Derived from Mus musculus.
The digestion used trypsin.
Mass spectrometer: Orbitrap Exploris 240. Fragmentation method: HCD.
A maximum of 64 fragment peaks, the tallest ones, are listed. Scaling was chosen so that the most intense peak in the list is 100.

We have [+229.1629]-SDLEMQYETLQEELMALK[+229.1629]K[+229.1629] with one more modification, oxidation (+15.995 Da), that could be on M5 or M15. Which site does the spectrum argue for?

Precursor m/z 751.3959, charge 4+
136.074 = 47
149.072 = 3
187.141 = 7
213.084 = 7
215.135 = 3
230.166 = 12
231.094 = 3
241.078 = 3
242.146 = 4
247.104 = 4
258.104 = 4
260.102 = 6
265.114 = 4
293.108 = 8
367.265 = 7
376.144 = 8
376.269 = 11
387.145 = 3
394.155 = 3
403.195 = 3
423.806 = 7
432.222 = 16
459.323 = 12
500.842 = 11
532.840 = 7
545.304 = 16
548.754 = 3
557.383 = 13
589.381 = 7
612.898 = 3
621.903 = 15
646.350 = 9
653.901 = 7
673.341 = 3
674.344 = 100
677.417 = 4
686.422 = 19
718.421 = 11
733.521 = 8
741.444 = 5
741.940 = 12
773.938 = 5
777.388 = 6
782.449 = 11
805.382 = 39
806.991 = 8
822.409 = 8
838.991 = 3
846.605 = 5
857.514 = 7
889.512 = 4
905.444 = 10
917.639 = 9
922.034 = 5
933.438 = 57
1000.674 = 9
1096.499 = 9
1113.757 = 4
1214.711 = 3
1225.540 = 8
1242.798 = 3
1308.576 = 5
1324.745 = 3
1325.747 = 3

Localized to M15: [+229.1629]-SDLEMQYETLQEELM[+15.9949]ALK[+229.1629]K[+229.1629]. Ion evidence (y8^2 at 718.421, b5 at 805.382 and b6 at 933.438) fits M15, not M5.

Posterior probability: 0.99
Peak assignments: 136.074 [imm Y] | 187.141 [TL-CO internal] | 213.084 [ET-H2O internal] | 215.135 [TL internal] | 230.166 [intact tag] | 231.094 [ET internal] | 242.146 [LQ internal] | 258.104 [QE internal] | 260.102 [MQ internal] | 265.114 [YE-CO internal] | 293.108 [YE internal] | 367.265 [y2^2] | 376.144 [YET-H2O internal] | 376.269 [y1] | 387.145 [QEE internal] | 394.155 [YET internal] | 423.806 [y3^2] | 432.222 [b2] | 459.323 [y4^2] | 500.842 [y5-CH4SO^2] | 532.840 [y5^2] | 545.304 [b3] | 557.383 [y6-CH4SO^2] | 589.381 [y6^2] | 621.903 [y7-CH4SO^2] | 646.350 [a4] | 653.901 [y7^2] | 674.344 [b4] | 686.422 [y8-CH4SO^2] | 718.421 [y8^2] | 733.521 [y2] | 773.938 [y9-NH3^2] | 777.388 [a5] | 782.449 [y9^2] | 805.382 [b5] | 806.991 [y10-CH4SO^2] | 838.991 [y10^2] | 846.605 [y3] | 857.514 [y11-CH4SO^2] | 889.512 [y11^2] | 905.444 [a6] | 917.639 [y4] | 933.438 [b6] | 1000.674 [y5-CH4SO] | 1096.499 [b7] | 1113.757 [y6-CH4SO] | 1225.540 [b8] | 1242.798 [y7-CH4SO] | 1308.576 [b9-H2O]